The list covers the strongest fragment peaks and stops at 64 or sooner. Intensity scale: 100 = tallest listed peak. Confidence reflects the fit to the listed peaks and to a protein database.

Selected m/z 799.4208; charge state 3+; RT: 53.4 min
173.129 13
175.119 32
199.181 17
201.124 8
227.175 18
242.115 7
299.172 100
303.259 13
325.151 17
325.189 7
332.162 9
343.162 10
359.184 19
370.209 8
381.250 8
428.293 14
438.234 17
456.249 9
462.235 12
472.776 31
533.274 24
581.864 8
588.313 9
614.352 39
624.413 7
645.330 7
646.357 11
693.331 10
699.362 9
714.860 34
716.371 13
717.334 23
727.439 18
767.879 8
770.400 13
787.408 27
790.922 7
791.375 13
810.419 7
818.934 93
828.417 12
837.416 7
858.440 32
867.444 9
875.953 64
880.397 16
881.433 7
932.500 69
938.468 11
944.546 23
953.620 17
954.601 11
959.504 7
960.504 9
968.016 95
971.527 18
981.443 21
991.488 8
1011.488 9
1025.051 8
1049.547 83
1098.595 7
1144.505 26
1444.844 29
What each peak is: 175.119 [y1], 944.546 [y7], 472.776 [y7(2+)], 645.330 [y10(2+)], 770.400 [y12(2+)], 818.934 [y13(2+)], 875.953 [y14(2+)], 932.500 [y15(2+)], 968.016 [y16(2+)], 1049.547 [y17(2+)], 299.172 [b3], 462.235 [b4], 533.274 [b5], 646.357 [b6], 810.419 [y13-17(2+)], 867.444 [y14-17(2+)], 959.504 [y16-17(2+)], 325.189 [internal-INP]
Best candidate: GGK(prop)YAINPHLTEDQRFPQLR
Probability correct: 0.40
Runners-up: something unlisted (confidence 0.60)
Observed mass: 2395.241 Da

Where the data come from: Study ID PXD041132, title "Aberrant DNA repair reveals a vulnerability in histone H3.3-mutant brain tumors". The sample was sourced from Homo sapiens. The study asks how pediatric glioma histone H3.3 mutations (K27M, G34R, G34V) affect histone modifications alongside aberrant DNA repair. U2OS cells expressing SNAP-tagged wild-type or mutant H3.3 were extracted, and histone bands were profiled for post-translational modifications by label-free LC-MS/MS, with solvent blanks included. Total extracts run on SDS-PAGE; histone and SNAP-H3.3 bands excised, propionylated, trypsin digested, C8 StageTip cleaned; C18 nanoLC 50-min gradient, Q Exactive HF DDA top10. Conditions of this sample: strain: U2OS; material: cells (histone gel bands from total extract). Enzyme used for proteolysis: trypsin. Instrument: Q Exactive HF, HCD.